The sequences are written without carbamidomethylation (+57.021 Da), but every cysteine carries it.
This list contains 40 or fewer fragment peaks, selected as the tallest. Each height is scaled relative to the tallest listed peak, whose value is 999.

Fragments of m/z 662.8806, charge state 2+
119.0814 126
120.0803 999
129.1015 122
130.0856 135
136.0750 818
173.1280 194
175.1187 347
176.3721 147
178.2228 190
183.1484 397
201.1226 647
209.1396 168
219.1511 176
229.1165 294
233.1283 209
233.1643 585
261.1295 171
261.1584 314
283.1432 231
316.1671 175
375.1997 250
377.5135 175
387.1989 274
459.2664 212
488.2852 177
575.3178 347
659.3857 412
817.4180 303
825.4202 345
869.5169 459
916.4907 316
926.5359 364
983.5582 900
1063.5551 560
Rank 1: DILGGPISLGNIR [secure, 99%]
Modifications: none
Formula: C58H101N17O18
Bond coverage: 7 of 12
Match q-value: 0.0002
Protein: Pecanex-like protein 1 (PCNX1, Q96RV3)
Order taken from the database: D1-I2, P6-I7, S8-L9, G10-I12
Peak annotations: y1 at 175.12, a2 at 201.12, b2 at 229.12, y4 at 459.27, y6 at 659.39, y8 at 869.52, y9 at 926.54, y10 at 983.56

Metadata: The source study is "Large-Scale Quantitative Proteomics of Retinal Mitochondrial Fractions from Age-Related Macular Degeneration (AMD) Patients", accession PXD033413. Sample origin: Homo sapiens. The sample: material: retinal pigment epithelium, organelle-enriched fraction; clinical group: early AMD (Minnesota Grading System stage 2). The enzyme used for digestion was trypsin. Instrument | Orbitrap Fusion Lumos.